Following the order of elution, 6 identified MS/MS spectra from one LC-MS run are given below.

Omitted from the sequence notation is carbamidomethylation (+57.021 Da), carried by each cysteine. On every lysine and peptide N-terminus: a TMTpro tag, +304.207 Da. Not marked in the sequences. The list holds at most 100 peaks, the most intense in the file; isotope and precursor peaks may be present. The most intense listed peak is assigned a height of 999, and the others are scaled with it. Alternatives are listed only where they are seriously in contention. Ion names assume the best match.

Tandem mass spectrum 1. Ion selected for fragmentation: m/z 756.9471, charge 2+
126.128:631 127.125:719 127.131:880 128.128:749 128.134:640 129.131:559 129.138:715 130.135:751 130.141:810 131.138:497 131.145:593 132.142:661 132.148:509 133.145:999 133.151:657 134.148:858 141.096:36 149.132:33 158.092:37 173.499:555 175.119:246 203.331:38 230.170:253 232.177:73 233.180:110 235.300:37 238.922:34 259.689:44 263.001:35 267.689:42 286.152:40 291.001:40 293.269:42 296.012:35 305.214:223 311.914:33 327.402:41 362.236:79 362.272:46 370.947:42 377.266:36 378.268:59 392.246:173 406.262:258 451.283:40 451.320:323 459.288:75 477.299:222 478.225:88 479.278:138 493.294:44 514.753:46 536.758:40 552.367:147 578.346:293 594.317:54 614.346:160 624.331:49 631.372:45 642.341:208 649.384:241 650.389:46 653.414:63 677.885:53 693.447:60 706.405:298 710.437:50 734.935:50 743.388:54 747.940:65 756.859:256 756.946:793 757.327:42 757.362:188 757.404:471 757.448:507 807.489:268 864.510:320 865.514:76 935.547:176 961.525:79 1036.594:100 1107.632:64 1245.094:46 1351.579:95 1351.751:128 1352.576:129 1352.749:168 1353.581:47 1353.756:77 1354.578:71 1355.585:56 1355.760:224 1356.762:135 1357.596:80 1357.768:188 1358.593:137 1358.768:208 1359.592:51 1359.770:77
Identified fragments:
y1 +K: 451.32
y2 +T: 552.37
y3 +T: 653.41
y4 +G: 710.44
y5 +P: 807.49
y6 +G: 864.51
y7 +A: 935.55
y8 +T: 1036.59
y9 +A: 1107.63
b1 +T: 406.26
b2 +A: 477.30
b3 +T: 578.35
b4 +A: 649.38
b5 +G: 706.41
b8 +PGT: 961.53
b2-H2O: 459.29
b4-H2O: 631.37
a1: 378.27
p-H2O²⁺: 747.94
p²⁺: 756.95
whole tag: 305.21
reporter: 126.13
reporter: 127.13
reporter: 127.13
reporter: 128.13
reporter: 128.13
reporter: 129.13
reporter: 129.14
reporter: 130.14
reporter: 130.14
reporter: 131.14
reporter: 131.15
reporter: 132.14
reporter: 132.15
reporter: 133.15
reporter: 133.15
reporter: 134.15
b4 isotope: 650.39
y6 isotope: 865.51
ID: TATAGPGTTK
Confidence: very high
PTMs: only the fixed ones
Cleavages seen: 9 of 9
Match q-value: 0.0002

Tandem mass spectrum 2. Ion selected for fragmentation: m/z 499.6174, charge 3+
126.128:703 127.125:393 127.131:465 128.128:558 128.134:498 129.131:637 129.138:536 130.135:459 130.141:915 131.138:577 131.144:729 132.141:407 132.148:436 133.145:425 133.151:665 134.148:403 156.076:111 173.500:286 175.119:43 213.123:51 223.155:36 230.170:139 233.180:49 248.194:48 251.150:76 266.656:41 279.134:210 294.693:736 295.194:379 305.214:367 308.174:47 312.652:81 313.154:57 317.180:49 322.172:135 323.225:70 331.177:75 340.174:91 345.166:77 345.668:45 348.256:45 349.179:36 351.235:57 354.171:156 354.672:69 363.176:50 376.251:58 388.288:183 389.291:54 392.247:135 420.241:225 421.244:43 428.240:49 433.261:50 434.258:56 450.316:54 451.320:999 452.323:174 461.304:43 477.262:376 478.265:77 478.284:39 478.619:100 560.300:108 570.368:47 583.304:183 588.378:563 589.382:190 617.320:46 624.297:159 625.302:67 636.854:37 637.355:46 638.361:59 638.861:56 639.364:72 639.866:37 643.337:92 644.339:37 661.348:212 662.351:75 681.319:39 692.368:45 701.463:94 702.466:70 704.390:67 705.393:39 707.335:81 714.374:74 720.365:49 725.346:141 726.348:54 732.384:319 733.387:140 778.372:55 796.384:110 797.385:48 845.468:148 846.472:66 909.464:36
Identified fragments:
y1 +K: 451.32
y2 +H: 588.38
y2²⁺: 294.69
y3 +L: 701.46
y3²⁺: 351.24
b1 +D: 420.24
b2 +G: 477.26
b3 +M[Oxidation]: 624.30
b4 +T: 725.35
b5 +A: 796.38
b6 +L: 909.46
y2-H2O: 570.37
b3-CH4SO: 560.30
b4-CH4SO: 661.35
b4-H2O: 707.34
b5-CH4SO: 732.38
b5-H2O: 778.37
b6-CH4SO: 845.47
a1: 392.25
p-CH4SO³⁺: 478.28
int LH-CO: 223.16
int LH: 251.15
whole tag: 305.21
reporter: 126.13
reporter: 127.13
reporter: 127.13
reporter: 128.13
reporter: 128.13
reporter: 129.13
reporter: 129.14
reporter: 130.14
reporter: 130.14
reporter: 131.14
reporter: 131.14
reporter: 132.14
reporter: 132.15
reporter: 133.15
reporter: 133.15
reporter: 134.15
y2²⁺ isotope: 295.19
b1 isotope: 421.24
y1 isotope: 452.32
b2 isotope: 478.27
y2 isotope: 589.38
b3 isotope: 625.30
b4-CH4SO isotope: 662.35
y3 isotope: 702.47
b4 isotope: 726.35
b5-CH4SO isotope: 733.39
b5 isotope: 797.39
b6-CH4SO isotope: 846.47
ID: DGM[Oxidation]TALHK
Confidence: very high
PTMs: oxidation on M3
Cleavages seen: 7 of 7
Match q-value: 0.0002

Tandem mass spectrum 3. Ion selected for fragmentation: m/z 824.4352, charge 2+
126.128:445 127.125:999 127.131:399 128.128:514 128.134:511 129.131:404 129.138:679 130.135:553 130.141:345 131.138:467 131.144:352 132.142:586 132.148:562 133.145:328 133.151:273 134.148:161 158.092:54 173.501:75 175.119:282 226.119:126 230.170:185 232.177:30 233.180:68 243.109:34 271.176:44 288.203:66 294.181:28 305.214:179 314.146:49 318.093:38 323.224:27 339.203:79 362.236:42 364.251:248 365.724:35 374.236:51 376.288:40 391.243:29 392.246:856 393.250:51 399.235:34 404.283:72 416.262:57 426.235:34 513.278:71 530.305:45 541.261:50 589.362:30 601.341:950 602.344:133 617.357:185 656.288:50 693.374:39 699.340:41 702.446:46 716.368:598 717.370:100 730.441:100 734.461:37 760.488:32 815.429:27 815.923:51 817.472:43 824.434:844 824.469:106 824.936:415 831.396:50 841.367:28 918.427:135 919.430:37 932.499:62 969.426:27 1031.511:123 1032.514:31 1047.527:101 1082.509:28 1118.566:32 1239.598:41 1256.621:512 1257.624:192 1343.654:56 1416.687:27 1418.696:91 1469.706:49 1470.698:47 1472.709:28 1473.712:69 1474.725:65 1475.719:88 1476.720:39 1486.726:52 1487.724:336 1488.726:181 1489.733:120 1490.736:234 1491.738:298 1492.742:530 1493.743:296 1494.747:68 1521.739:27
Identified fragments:
y1 +R: 175.12
y2 +L: 288.20
y3 +Q: 416.26
y4 +N: 530.31
y5 +A: 601.34
y6 +D: 716.37
y7 +D: 831.40
y8 +S: 918.43
y9 +L: 1031.51
y11 +PQ: 1256.62
b1 +S: 392.25
b3 +PQ: 617.36
b4 +L: 730.44
b5 +S: 817.47
b6 +D: 932.50
b7 +D: 1047.53
b8 +A: 1118.57
y1-NH3: 158.09
y2-NH3: 271.18
y3-NH3: 399.24
y4-NH3: 513.28
y6-NH3: 699.34
y11-NH3: 1239.60
a1: 364.25
a3: 589.36
a4: 702.45
p-H2O²⁺: 815.43
p-NH3²⁺: 815.92
p²⁺: 824.43
int PQ: 226.12
int NQ: 243.11
int ANQ: 314.15
int SDD: 318.09
int PQL: 339.20
int PQLS: 426.24
int PQLSD: 541.26
int PQLSDD: 656.29
whole tag: 305.21
reporter: 126.13
reporter: 127.13
reporter: 127.13
reporter: 128.13
reporter: 128.13
reporter: 129.13
reporter: 129.14
reporter: 130.14
reporter: 130.14
reporter: 131.14
reporter: 131.14
reporter: 132.14
reporter: 132.15
reporter: 133.15
reporter: 133.15
reporter: 134.15
b1 isotope: 393.25
y5 isotope: 602.34
y6 isotope: 717.37
p²⁺ isotope: 824.94
y8 isotope: 919.43
y9 isotope: 1032.51
y11 isotope: 1257.62
ID: SPQLSDDANQLR
Confidence: very high
PTMs: only the fixed ones
Cleavages seen: 10 of 11
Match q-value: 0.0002

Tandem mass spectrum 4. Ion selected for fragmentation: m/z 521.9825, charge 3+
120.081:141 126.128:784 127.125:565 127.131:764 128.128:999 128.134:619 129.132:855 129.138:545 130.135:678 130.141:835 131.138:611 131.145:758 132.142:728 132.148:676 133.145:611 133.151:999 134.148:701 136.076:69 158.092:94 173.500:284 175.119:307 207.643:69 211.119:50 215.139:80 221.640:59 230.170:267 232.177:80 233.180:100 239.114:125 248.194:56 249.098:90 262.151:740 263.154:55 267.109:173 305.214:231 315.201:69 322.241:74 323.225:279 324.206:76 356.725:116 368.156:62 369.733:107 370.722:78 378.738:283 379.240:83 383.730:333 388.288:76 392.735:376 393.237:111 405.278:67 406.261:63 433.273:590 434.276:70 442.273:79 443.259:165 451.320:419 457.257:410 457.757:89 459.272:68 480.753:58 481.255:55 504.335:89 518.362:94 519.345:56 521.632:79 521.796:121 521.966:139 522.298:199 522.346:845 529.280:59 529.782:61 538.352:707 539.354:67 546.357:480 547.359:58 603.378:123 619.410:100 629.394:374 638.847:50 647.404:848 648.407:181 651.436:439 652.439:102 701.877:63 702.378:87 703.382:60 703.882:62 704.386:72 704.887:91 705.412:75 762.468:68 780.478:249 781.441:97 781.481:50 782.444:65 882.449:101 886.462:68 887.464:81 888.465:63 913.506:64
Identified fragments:
y1 +K: 451.32
y2 +S: 538.35
y3 +L: 651.44
y4 +E: 780.48
y5²⁺ +H: 459.27
b1 +Q: 433.27
b2 +L: 546.36
b3 +T: 647.40
b4²⁺ +H: 392.74
b5 +E: 913.51
b5²⁺: 457.26
y4-H2O: 762.47
b3-H2O: 629.39
b4-H2O²⁺: 383.73
a1: 405.28
a2: 518.36
a3: 619.41
int TH-CO: 211.12
int LT: 215.14
int TH: 239.11
int HE-H2O: 249.10
int HE: 267.11
int THE: 368.16
whole tag: 305.21
reporter: 126.13
reporter: 127.13
reporter: 127.13
reporter: 128.13
reporter: 128.13
reporter: 129.13
reporter: 129.14
reporter: 130.14
reporter: 130.14
reporter: 131.14
reporter: 131.15
reporter: 132.14
reporter: 132.15
reporter: 133.15
reporter: 133.15
reporter: 134.15
b4²⁺ isotope: 393.24
b1 isotope: 434.28
b5²⁺ isotope: 457.76
y2 isotope: 539.35
b2 isotope: 547.36
b3 isotope: 648.41
y3 isotope: 652.44
y4 isotope: 781.48
ID: QLTHELSK
Confidence: very high
PTMs: only the fixed ones
Cleavages seen: 7 of 7
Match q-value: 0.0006

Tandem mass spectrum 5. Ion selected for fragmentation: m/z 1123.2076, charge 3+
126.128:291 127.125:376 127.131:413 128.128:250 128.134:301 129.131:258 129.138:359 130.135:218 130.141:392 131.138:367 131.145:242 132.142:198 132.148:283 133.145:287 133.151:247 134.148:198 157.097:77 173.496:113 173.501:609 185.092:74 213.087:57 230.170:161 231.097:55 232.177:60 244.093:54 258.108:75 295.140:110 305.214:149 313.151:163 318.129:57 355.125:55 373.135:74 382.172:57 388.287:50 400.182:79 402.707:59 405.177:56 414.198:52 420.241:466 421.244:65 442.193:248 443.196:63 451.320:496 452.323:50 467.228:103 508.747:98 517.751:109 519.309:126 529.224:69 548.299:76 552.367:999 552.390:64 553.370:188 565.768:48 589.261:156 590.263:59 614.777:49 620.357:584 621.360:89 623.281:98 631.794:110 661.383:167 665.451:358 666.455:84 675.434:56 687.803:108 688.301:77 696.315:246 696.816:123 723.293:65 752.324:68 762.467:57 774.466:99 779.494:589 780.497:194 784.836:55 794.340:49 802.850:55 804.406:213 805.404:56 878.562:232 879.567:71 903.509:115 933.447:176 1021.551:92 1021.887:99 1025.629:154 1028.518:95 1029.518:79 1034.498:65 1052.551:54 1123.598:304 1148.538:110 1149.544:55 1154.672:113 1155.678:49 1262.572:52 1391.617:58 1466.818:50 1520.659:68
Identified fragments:
y1 +K: 451.32
y2 +T: 552.37
y3 +I: 665.45
y4 +N: 779.49
y5 +V: 878.56
y6 +F: 1025.63
y7 +E: 1154.67
y10 +PSQ: 1466.82
b1 +D: 420.24
b2 +V: 519.31
y4-NH3: 762.47
b5-CH4SO: 804.41
b6-CH4SO: 933.45
b7-CH4SO: 1034.50
b8-CH4SO: 1148.54
b10-CH4SO: 1391.62
b11-CH4SO: 1520.66
int PSQ-H2O: 295.14
int PSQ: 313.15
int TES: 318.13
int NEE-H2O: 355.13
int NEE: 373.14
int SPSQ: 400.18
int QEF: 405.18
int PSQE: 442.19
int PSQEF: 589.26
whole tag: 305.21
reporter: 126.13
reporter: 127.13
reporter: 127.13
reporter: 128.13
reporter: 128.13
reporter: 129.13
reporter: 129.14
reporter: 130.14
reporter: 130.14
reporter: 131.14
reporter: 131.15
reporter: 132.14
reporter: 132.15
reporter: 133.15
reporter: 133.15
reporter: 134.15
b1 isotope: 421.24
int PSQE isotope: 443.20
y1 isotope: 452.32
y2 isotope: 553.37
int PSQEF isotope: 590.26
y3 isotope: 666.46
y4 isotope: 780.50
b5-CH4SO isotope: 805.40
y5 isotope: 879.57
b8-CH4SO isotope: 1149.54
y7 isotope: 1155.68
ID: DVM[Oxidation]SDETNNEETESPSQEFVNITK
Confidence: high
PTMs: oxidation on M3
Cleavages seen: 10 of 23
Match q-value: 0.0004

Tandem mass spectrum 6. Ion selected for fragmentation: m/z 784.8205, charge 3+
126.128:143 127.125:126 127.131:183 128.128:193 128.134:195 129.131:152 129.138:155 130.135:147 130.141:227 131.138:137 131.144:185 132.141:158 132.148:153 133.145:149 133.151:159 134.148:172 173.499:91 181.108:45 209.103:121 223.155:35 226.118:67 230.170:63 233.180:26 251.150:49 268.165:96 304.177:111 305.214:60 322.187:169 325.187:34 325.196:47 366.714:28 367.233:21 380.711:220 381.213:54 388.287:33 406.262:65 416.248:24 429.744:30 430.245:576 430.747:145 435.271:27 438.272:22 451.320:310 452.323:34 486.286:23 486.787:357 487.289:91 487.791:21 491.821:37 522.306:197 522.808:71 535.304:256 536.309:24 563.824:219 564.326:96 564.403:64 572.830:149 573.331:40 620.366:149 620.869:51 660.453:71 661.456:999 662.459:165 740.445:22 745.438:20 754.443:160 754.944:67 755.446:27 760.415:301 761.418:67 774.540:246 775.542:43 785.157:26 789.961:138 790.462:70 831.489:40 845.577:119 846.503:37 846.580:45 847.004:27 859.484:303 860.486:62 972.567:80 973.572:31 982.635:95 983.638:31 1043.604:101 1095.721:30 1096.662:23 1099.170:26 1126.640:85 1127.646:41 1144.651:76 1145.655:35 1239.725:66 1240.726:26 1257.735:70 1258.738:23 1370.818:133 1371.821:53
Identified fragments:
y1 +K: 451.32
y2 +L: 564.40
y3 +P: 661.46
y4 +L: 774.54
y5 +A: 845.58
y6 +H: 982.64
y6²⁺: 491.82
y7 +L: 1095.72
b1 +T: 406.26
b2 +E: 535.30
b4 +PQ: 760.42
b5 +V: 859.48
b6 +L: 972.57
b7 +A: 1043.60
b8 +T: 1144.65
b9 +L: 1257.74
b10 +L: 1370.82
b11²⁺ +H: 754.44
b12²⁺ +A: 789.96
b13²⁺ +L: 846.50
b8-H2O: 1126.64
b9-H2O: 1239.73
b11-H2O²⁺: 745.44
a5: 831.49
int HA-CO: 181.11
int HA: 209.10
int LH-CO: 223.16
int PQ: 226.12
int LH: 251.15
int LHA: 322.19
int PQV: 325.19
int LLHA: 435.27
int PQVL: 438.27
whole tag: 305.21
reporter: 126.13
reporter: 127.13
reporter: 127.13
reporter: 128.13
reporter: 128.13
reporter: 129.13
reporter: 129.14
reporter: 130.14
reporter: 130.14
reporter: 131.14
reporter: 131.14
reporter: 132.14
reporter: 132.15
reporter: 133.15
reporter: 133.15
reporter: 134.15
y1 isotope: 452.32
b2 isotope: 536.31
y3 isotope: 662.46
b11²⁺ isotope: 754.94
b11²⁺ 2nd isotope: 755.45
b4 isotope: 761.42
y4 isotope: 775.54
b12²⁺ isotope: 790.46
y5 isotope: 846.58
b13²⁺ isotope: 847.00
b5 isotope: 860.49
b6 isotope: 973.57
y6 isotope: 983.64
b8-H2O isotope: 1127.65
b8 isotope: 1145.66
b9-H2O isotope: 1240.73
b9 isotope: 1258.74
b10 isotope: 1371.82
ID: TEPQVLATLLHALPLK
Confidence: very high
PTMs: only the fixed ones
Cleavages seen: 14 of 15
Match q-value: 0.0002

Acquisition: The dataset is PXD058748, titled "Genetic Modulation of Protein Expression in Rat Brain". The sample derives from Rattus norvegicus. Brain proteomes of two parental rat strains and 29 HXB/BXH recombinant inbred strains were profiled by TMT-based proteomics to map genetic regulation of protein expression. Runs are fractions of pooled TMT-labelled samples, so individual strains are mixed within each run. Conditions of this sample: material: whole brain. Digestion: trypsin. Instrument and fragmentation method: Orbitrap Fusion, HCD.